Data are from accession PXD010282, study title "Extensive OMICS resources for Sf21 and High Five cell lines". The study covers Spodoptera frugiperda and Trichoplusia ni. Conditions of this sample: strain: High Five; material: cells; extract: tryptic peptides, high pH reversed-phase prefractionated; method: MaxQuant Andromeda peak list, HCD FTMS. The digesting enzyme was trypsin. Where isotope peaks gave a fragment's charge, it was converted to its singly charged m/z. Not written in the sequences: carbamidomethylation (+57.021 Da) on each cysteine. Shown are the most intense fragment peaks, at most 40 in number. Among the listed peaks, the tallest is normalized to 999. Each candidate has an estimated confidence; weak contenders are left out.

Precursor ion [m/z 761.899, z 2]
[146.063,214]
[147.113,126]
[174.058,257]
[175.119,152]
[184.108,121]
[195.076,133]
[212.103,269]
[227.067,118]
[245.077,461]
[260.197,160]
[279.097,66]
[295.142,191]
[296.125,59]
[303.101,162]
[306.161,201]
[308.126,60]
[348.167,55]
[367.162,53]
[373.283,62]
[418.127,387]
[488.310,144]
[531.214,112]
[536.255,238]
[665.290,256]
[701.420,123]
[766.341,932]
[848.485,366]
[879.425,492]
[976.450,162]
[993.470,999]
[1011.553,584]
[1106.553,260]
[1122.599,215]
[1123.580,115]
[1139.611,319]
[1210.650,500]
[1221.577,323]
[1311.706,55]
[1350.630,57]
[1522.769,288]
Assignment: NPTAQYFNVDILK (99%)
Matched intensity: 33%; Bond coverage: 10 of 12; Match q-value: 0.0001; Precursor neutral mass: 1521.783 Da; Residues the ladder does not order: N1-P2, N8-V9
Assignments: y1 = 147.113, a2 = 184.108, b2-NH3 = 195.076, b2 = 212.103, y2 = 260.197, b3-H2O = 295.142, b3-NH3 = 296.125, b4-NH3 = 367.162, y3 = 373.283, y4 = 488.310, y6 = 701.420, y7 = 848.485, y8 = 1011.553, y9 = 1139.611, y10 = 1210.650, y11 = 1311.706